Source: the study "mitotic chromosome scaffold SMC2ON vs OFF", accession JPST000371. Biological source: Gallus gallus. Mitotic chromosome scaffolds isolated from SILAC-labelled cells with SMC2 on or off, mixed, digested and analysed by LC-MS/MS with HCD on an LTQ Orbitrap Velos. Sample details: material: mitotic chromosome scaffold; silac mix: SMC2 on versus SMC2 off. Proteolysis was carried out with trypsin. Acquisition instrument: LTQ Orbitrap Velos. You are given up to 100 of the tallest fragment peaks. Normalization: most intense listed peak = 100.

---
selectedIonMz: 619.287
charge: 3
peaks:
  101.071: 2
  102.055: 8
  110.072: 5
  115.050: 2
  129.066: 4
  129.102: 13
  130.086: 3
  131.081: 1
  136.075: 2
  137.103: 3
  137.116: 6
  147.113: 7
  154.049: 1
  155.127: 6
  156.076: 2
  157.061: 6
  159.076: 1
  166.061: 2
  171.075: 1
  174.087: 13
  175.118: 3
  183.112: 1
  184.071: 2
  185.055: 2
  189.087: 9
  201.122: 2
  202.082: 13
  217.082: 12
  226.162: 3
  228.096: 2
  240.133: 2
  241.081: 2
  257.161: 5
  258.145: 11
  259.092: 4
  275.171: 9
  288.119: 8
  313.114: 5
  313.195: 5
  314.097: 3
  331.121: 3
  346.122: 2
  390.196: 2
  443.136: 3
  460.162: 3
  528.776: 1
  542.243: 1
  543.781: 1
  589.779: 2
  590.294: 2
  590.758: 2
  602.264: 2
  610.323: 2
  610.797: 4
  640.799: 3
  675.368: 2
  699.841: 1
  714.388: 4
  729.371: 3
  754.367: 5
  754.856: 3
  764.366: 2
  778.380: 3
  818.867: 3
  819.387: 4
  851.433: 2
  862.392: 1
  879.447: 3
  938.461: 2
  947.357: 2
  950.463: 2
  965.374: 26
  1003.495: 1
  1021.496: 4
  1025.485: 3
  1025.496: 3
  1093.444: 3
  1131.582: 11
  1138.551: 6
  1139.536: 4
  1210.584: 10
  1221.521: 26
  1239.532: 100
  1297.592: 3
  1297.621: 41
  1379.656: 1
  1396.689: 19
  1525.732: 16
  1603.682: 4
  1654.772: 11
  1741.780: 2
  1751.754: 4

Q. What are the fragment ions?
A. y1 +K[Label:13C(6)15N(2)] = 155.13; y2 +A = 226.16; y3 +S = 313.20; y5²⁺ +SL = 257.16; y7 +NS = 714.39; y8 +H = 851.43; y9 +S = 938.46; y10 +S = 1025.50; y11 +N = 1139.54; y12 +A = 1210.58; y13 +S = 1297.62; y14 +V = 1396.69; y15 +E = 1525.73; y16 +E = 1654.77; y17 +S = 1741.78; b2 +NS = 202.08; b3 +E = 331.12; b4 +E = 460.16; y1-H2O = 137.12; y13-NH3²⁺ = 640.80; y14-NH3 = 1379.66; y15-H2O²⁺ = 754.37; y15-NH3²⁺ = 754.86; y16-NH3²⁺ = 819.39; y17-H2O²⁺ = 862.39; b2-H2O = 184.07; b2-NH3 = 185.06; b3-H2O = 313.11; b3-NH3 = 314.10; b4-NH3 = 443.14; a2 = 174.09; VSA-H2O internal = 240.13; VSA internal = 258.15; SEE internal = 346.12; immonium E = 102.06; immonium H = 110.07

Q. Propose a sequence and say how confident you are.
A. NSEEVSANSSHNSSLSAK[Label:13C(6)15N(2)] [99%]

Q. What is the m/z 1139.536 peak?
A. For m/z 1139.536, the assignment is y11: the last 11 residues (NSSHNSSLSAK), charge 1+.

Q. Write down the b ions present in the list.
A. b2, b3 and b4.